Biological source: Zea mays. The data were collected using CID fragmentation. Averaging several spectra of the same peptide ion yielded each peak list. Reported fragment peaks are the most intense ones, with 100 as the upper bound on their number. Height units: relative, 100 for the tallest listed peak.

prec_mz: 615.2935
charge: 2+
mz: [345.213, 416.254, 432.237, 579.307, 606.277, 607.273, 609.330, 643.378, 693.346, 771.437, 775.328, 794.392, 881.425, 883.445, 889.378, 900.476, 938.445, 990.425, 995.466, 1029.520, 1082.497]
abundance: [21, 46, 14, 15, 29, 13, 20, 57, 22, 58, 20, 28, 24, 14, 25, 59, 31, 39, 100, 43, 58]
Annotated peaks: y_3 345.213 | y_4 432.237 | y_5 579.307 | y_6 693.346 | y_7 794.392 | y_8 881.425 | y_9 938.445 | y_10 995.466 | y_11 1082.497 | parent-H2O++ 606.277
Likeliest peptide: FSGGSTNFSTPK [almost certain, 99%]
Modifications: none | Formula: C54H80N14O19 | Monoisotopic mass: 1228.5724 Da | Explained intensity: 46% | Bond coverage: 9 of 11